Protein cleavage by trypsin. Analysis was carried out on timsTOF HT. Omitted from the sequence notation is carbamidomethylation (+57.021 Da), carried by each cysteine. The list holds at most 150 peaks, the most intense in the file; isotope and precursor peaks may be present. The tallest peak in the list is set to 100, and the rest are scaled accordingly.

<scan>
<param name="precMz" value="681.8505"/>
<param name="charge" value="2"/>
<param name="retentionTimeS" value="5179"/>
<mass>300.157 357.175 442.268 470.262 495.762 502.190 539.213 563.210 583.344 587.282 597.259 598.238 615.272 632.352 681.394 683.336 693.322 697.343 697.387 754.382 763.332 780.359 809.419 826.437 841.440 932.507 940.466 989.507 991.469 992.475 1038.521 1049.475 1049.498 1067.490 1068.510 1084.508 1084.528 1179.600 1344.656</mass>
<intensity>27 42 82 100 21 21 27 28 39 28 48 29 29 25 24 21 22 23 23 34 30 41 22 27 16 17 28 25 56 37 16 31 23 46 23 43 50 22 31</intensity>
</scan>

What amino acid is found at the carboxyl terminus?
Phenylalanine, symbol F.

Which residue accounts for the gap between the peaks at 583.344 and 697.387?
The observed gap, 114.043, agrees with the residue mass of asparagine (N), 114.043.

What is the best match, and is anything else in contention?
#1 ALDGIINENSGLF | near certain

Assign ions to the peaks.
b3 = 300.157; b4 = 357.175; a5 = 442.268; b5 = 470.262; b6 = 583.344; b7 = 697.387; y7-NH3 = 763.332; y7 = 780.359; b8-NH3 = 809.419; b8 = 826.437; b9 = 940.466; y9-NH3 = 989.507; b11-NH3 = 1067.490; b11 = 1084.528; b12-H2O = 1179.600

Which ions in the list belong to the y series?
y7.

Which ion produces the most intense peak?
m/z 470.262: b5, the first 5 residues (ALDGI), charge 1+.

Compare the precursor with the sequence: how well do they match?
Since the calculated m/z is 681.8486, the error works out to +2.8 ppm.

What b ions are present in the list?
b3, b4, b5, b6, b7, b8, b9 and b11.